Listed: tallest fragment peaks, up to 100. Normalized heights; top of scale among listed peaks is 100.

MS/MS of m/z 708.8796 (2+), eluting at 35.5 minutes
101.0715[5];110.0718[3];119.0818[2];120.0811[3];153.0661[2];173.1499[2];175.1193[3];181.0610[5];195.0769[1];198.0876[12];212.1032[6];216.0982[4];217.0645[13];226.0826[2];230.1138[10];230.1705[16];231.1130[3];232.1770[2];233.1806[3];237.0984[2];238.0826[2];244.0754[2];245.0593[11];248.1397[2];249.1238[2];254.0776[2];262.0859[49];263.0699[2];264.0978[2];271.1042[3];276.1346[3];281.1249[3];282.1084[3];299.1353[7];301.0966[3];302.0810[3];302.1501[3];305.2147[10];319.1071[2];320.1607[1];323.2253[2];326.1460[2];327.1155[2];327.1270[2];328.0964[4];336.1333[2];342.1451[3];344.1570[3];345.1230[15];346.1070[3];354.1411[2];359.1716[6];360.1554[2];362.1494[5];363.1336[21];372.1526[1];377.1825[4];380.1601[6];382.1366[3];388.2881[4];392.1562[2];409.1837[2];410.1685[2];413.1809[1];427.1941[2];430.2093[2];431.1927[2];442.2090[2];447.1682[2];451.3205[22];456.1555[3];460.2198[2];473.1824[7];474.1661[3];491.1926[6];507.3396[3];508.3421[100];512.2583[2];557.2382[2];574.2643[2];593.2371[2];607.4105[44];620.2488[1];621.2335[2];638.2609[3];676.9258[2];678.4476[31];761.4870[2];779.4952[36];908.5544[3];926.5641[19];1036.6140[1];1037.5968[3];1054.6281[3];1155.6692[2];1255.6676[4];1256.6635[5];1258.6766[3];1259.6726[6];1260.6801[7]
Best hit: M(+15.99)NTQFTAVGK(+304.21)
Confidence: 99%
Molecular formula: C55[13C]7H102N14[15N]2O19S
Precursor mass error: +3.0 ppm
Intensity explained: 73%
Backbone bonds with an ion: 8 of 9
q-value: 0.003
From protein: Hemagglutinin (HA, A0A3G2CCQ6)
Protein positions: 406-415
Precursor neutral mass: 1415.745 Da
Fragment matches: [(451.32, "y1"), (508.34, "y2"), (607.41, "y3"), (678.45, "y4"), (779.50, "y5"), (926.56, "y6"), (1054.63, "y7"), (1155.67, "y8"), (262.09, "b2"), (363.13, "b3"), (491.19, "b4"), (638.26, "b5"), (761.49, "y5-H2O"), (908.55, "y6-H2O"), (1036.61, "y7-H2O"), (1037.60, "y7-NH3"), (198.09, "b2-CH4SO"), (244.08, "b2-H2O"), (245.06, "b2-NH3"), (299.14, "b3-CH4SO"), (345.12, "b3-H2O"), (346.11, "b3-NH3"), (427.19, "b4-CH4SO"), (473.18, "b4-H2O"), (474.17, "b4-NH3"), (574.26, "b5-CH4SO"), (620.25, "b5-H2O"), (621.23, "b5-NH3"), (212.10, "internal-TQ-H2O"), (216.10, "internal-NT"), (230.11, "internal-TQ"), (231.11, "internal-FT-H2O"), (248.14, "internal-QF-CO"), (249.12, "internal-FT"), (276.13, "internal-QF"), (302.15, "internal-FTA-H2O"), (320.16, "internal-FTA"), (326.15, "internal-NTQ-H2O"), (344.16, "internal-NTQ"), (359.17, "internal-TQF-H2O"), (377.18, "internal-TQF"), (101.07, "imm Q"), (120.08, "imm F"), (305.21, "intact tag")]

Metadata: Sample conditions: organism: Homo sapiens; influenza A virus; strain: A549; material: cells; fraction: F13. The peptides result from digestion with trypsin. MS/MS fragmentation: HCD.